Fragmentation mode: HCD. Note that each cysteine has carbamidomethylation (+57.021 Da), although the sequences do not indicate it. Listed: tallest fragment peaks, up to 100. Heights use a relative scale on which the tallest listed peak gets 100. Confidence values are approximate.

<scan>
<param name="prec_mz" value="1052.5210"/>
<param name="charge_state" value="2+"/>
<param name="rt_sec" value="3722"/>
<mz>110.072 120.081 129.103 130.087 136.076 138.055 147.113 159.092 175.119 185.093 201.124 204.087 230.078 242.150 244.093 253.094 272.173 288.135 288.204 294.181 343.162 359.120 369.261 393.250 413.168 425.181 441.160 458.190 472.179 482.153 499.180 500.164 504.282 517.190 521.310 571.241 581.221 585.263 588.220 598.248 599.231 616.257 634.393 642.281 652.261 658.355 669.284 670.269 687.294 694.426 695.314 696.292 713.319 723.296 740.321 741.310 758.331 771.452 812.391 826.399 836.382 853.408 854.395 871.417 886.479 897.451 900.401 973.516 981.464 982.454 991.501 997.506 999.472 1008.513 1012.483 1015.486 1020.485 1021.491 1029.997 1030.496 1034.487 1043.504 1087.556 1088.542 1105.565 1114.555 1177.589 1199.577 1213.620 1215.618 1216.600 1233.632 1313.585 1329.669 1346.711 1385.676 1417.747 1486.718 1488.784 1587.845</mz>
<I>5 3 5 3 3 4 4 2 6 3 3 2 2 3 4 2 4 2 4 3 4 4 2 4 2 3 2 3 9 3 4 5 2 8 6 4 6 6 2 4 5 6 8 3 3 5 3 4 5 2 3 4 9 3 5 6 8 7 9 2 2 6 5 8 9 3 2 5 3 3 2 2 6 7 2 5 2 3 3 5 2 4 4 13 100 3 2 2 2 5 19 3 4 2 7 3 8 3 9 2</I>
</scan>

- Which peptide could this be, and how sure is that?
  1. GTDNEVAALQPPVVQLHDSN - 0.99

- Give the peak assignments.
  110.072: imm(H), 230.078: internal DN, 242.150: internal LQ, 244.093: internal NE, 253.094: internal HD, 294.181: internal PPV, 343.162: internal NEV, 359.120: internal DNE, 393.250: internal PPVV, 458.190: internal DNEV, 472.179: y(4), 499.180: b(5)-H2O, 500.164: b(5)-NH3, 517.190: b(5), 521.310: internal PPVVQ, 585.263: y(5), 598.248: b(6)-H2O, 599.231: b(6)-NH3, 616.257: b(6), 634.393: internal PPVVQL, 669.284: b(7)-H2O, 670.269: b(7)-NH3, 687.294: b(7), 695.314: y(6)-H2O, 696.292: y(6)-NH3, 713.319: y(6), 740.321: b(8)-H2O, 741.310: b(8)-NH3, 758.331: b(8), 812.391: y(7), 853.408: b(9)-H2O, 854.395: b(9)-NH3, 871.417: b(9), 981.464: b(10)-H2O, 982.454: b(10)-NH3, 999.472: b(10), 1008.513: y(9), 1087.556: y(10)-H2O, 1088.542: y(10)-NH3, 1105.565: y(10), 1215.618: y(11)-H2O, 1216.600: y(11)-NH3, 1233.632: y(11), 1346.711: y(12), 1417.747: y(13), 1488.784: y(14), 1587.845: y(15)

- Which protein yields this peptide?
  Collagen alpha-1(XVIII) chain (COL18A1, P39060), residues 1497 to 1516.

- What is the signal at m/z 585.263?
  m/z 585.263 corresponds to y(5), i.e. the last 5 residues (LHDSN), charge 1+.